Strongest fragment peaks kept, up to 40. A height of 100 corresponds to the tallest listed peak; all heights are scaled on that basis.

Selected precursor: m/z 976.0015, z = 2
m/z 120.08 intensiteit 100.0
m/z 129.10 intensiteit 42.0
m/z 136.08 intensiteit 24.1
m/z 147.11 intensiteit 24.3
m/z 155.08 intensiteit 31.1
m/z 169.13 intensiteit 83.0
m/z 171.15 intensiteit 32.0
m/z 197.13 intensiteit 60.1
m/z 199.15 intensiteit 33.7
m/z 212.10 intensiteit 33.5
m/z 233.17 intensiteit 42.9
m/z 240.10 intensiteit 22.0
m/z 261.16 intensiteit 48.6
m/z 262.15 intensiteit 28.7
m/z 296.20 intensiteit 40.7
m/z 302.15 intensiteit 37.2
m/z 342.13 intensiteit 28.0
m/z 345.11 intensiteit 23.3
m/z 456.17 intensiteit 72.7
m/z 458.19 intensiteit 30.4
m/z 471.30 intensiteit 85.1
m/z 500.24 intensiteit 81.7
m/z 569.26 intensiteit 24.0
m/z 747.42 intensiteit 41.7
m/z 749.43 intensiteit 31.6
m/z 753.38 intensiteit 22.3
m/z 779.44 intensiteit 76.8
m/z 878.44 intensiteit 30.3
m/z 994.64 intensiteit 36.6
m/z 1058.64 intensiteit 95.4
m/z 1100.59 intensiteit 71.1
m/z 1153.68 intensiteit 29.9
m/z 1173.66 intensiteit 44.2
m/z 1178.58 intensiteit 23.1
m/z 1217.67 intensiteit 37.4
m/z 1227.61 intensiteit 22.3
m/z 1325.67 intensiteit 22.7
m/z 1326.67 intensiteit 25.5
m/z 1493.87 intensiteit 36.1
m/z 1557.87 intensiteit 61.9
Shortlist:
  FLEQDTPLM(ox)IFEPLGGK [90%]
Theoretical neutral mass: 1949.9809 Da
Precursor error: +3.9 ppm
Intensity explained: 22%
Observed mass: 1949.988 Da
Order taken from the database: F1-L2, E3-T6, P7-E12, P13-G16
Annotated peaks: 120.08 -> immonium F, 471.30 -> y5, 261.16 -> b2, 233.17 -> a2, 129.10 -> y1-H2O, 1217.67 -> y11, 147.11 -> y1

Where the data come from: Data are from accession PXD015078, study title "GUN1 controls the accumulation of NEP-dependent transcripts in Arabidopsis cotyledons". The sample under study is from Arabidopsis thaliana. Digestion protease: trypsin. What were the spectra measured on? Q Exactive.